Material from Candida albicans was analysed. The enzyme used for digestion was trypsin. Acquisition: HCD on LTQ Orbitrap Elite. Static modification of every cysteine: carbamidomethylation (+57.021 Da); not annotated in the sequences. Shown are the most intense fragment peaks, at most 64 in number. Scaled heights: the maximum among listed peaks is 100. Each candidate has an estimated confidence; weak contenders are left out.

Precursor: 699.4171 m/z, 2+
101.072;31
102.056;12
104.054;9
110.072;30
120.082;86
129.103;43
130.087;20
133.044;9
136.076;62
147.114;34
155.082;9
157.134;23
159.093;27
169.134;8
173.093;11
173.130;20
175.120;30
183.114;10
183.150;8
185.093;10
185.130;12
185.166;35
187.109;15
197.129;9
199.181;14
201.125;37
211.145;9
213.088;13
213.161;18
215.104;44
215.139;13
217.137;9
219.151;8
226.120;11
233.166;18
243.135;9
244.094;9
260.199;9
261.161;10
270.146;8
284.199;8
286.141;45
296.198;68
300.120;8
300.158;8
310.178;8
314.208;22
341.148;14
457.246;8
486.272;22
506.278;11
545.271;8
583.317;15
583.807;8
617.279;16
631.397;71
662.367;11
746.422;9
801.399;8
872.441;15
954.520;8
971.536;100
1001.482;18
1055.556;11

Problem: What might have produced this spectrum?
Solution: LSIIPQDPVLFR, probability 99%

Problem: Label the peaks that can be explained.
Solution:
101.072 immonium Q
120.082 immonium F
173.130 a2
175.120 y1
183.114 b2-18
201.125 b2
296.198 b3-18
314.208 b3
341.148 internal PQD
486.272 y8^2
631.397 y5
746.422 y6
971.536 y8
Probably co-isolated: VDAIEAAICFYK, charge 2, m/z 700.35; its peaks: y1 147.114, b2 215.104, b3 286.141, y2 310.178, y3 457.246, y4 617.279, y6 801.399, y7 872.441, y8 1001.482